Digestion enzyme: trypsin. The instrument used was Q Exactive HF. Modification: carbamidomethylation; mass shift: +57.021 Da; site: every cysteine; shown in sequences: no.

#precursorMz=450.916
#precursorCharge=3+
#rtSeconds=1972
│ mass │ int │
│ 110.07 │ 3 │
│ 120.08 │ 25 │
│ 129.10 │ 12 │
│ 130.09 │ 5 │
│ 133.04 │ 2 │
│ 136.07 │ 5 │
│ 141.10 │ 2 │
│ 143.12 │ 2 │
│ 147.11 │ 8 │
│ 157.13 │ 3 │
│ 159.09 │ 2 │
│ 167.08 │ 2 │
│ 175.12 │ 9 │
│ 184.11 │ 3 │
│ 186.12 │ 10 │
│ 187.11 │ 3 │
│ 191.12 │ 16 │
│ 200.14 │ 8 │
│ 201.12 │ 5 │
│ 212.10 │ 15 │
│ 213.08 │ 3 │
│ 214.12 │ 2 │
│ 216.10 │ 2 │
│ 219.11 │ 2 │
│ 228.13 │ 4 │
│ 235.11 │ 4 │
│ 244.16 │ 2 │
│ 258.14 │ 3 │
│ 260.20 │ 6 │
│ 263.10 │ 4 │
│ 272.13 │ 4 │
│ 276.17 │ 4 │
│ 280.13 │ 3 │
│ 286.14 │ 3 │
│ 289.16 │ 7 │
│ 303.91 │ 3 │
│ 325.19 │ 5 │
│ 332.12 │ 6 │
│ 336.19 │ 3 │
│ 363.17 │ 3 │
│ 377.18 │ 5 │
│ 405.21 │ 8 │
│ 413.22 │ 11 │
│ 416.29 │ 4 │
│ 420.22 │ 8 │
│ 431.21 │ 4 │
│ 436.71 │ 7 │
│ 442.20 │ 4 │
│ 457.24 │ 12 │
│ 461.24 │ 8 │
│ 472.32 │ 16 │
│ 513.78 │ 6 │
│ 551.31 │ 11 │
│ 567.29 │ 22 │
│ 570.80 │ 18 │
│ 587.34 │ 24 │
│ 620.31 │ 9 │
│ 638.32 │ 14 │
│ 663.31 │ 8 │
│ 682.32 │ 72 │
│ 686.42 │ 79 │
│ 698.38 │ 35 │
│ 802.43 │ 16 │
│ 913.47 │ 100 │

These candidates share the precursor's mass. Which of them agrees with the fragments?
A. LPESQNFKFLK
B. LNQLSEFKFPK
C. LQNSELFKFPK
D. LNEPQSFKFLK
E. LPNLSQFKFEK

LPNLSQFKFEK (E).

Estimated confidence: firm, 99%
Labelled peaks:
immonium F	120.08
y1-H2O	129.10
y1-NH3	130.09
y1	147.11
y2-H2O	258.14
y4^2	276.17
b3	325.19
y3-H2O	405.21
y10^3	413.22
y7^2	457.24
y8^2	513.78
y4	551.31
y9^2	570.80
y5	698.38
y7	913.47